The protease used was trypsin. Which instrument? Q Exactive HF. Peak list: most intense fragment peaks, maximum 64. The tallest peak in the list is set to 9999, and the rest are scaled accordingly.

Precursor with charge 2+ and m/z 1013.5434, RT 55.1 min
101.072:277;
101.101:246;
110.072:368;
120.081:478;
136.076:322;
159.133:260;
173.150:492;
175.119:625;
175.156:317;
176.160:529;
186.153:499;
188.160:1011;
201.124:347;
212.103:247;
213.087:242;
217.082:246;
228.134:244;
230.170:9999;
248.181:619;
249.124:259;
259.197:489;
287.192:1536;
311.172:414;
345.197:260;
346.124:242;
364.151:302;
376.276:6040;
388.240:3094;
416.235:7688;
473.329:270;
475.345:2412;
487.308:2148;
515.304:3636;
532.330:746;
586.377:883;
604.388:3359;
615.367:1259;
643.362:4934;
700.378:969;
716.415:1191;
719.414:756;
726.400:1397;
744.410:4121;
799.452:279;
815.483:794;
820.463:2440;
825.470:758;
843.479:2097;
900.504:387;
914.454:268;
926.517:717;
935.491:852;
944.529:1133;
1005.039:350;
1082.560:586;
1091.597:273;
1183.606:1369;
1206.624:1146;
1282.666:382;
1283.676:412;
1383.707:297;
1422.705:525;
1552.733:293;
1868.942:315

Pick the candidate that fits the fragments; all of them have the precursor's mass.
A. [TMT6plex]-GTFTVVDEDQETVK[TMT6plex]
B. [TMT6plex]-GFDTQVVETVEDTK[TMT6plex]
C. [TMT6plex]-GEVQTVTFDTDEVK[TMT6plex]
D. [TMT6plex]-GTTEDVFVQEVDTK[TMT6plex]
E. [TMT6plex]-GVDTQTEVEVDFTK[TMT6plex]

C - [TMT6plex]-GEVQTVTFDTDEVK[TMT6plex].

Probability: 0.99
Peak annotations: 230.170 (whole tag), 416.235 (b2), 376.276 (y1), 643.362 (b4), 744.410 (b5), 515.304 (b3), 604.388 (y3), 388.240 (a2), 820.463 (y5), 475.345 (y2), 487.308 (a3), 843.479 (b6), 287.192 (b1), 726.400 (b5-H2O), 1183.606 (y8), 615.367 (a4), 716.415 (a5), 1206.624 (b9), 944.529 (b7), 586.377 (y3-H2O), 935.491 (y6), 815.483 (a6), 825.470 (b6-H2O), 719.414 (y4), 926.517 (b7-H2O), 1082.560 (y7), 1422.705 (b11), 259.197 (a1), 120.081 (imm F), 1283.676 (y9 iso1), 1282.666 (y9), 1005.039 (precursor-NH3(2+)), 201.124 (internal TV), 364.151 (internal TFD), 101.072 (imm Q), 1091.597 (b8), 249.124 (internal TF), 217.082 (internal DT), 228.134 (internal VQ), 346.124 (internal TDE)